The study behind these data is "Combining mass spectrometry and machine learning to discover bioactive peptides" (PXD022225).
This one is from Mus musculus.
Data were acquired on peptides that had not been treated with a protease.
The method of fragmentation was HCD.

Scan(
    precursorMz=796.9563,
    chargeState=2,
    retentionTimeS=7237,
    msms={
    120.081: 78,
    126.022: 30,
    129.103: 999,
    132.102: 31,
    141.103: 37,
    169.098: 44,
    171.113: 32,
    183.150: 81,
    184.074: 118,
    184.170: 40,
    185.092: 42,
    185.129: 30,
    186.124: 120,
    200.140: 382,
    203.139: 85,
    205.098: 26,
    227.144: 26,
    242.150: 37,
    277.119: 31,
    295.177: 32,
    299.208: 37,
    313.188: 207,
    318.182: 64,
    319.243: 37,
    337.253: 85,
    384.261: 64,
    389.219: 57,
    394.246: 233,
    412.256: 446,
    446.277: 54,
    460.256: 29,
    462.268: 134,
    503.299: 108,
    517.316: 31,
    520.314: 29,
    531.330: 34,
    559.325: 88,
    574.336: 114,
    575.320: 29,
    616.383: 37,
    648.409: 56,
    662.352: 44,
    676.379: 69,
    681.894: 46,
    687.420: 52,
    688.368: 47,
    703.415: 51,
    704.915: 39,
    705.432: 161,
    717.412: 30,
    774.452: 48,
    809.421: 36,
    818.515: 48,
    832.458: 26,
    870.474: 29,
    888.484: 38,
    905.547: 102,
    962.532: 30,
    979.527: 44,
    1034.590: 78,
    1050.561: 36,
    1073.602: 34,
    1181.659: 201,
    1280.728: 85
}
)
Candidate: (ac)-AAKVFESIGKFGLAL [firm, 99%]
Mods: acetylation on the N-terminus | Formula: C76H121N17O20 | Calculated monoisotopic mass: 1591.8974 Da | Bonds covered: 11 of 14 | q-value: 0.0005 | Precursor neutral mass: 1591.898 Da | Order not shown by the fragments: A1-A2, F11-L13
Peak labels: y1 = 132.10, y2 = 203.14, y5 = 520.31, y6 = 648.41, y7 = 705.43, y8 = 818.52, y9 = 905.55, y10 = 1034.59, y11 = 1181.66, y12 = 1280.73, y13++ = 704.92, b2 = 185.09, b3 = 313.19, b4 = 412.26, b5 = 559.33, b6 = 688.37, b8 = 888.48, b10 = 1073.60, y2-H2O = 185.13, b3-H2O = 295.18, b4-H2O = 394.25, b8-H2O = 870.47, a4 = 384.26, a5 = 531.33, int GLA = 242.15, int AKV = 299.21, int FGL = 318.18, int FGLA = 389.22, int AKVF = 446.28, imm(F) = 120.08